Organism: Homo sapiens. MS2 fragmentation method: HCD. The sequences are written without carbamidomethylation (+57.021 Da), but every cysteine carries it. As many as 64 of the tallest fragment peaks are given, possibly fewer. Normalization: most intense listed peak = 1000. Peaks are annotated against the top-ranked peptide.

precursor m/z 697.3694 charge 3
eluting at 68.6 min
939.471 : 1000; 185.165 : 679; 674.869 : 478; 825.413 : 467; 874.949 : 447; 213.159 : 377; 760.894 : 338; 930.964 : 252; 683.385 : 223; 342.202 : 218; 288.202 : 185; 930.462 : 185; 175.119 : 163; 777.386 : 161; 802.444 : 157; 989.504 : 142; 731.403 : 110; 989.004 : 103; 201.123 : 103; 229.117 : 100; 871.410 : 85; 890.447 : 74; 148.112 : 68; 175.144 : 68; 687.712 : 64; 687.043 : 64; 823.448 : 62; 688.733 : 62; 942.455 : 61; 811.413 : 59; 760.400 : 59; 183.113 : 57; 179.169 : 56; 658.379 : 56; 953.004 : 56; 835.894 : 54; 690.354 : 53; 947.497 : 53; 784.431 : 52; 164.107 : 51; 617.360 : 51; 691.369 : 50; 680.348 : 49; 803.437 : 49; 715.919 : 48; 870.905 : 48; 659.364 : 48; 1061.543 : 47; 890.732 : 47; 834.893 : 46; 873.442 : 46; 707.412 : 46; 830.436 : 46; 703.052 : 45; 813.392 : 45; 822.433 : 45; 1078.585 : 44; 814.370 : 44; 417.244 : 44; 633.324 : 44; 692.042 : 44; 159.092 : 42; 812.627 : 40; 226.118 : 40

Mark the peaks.
175.119 is y1 +R | 288.202 is y2 +L | 417.244 is y3 +E | 617.360 is y5 +TV | 731.403 is y6 +N | 802.444 is y7 +A | 1078.585 is y9 +YI | 674.869 is y11++ +NR | 760.894 is y13++ +GD | 825.413 is y14++ +E | 874.949 is y15++ +V | 939.471 is y16++ +E | 989.004 is y17++ +V | 213.159 is b2 +LV | 342.202 is b3 +E | 680.348 is b12++ | 784.431 is y7-H2O | 930.462 is y16-H2O++ | 930.964 is y16-NH3++ | 185.165 is a2 | 691.369 is precursor-H2O+++ | 183.113 is TV-H2O internal | 201.123 is TV internal | 229.117 is VE internal | 989.504 is y17++ M+1

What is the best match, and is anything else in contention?
LVEVEGDNRYIANTVELR 99%

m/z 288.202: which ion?
The signal at m/z 288.202 is annotated y2: the last 2 residues (LR), charge 1+.

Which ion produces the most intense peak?
m/z 939.471 is due to y16++, that is, the last 16 residues (EVEGDNRYIANTVELR), charge 2+.

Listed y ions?
y1, y2, y3, y5, y6, y7, y9, y11, y13, y14, y15, y16 and y17.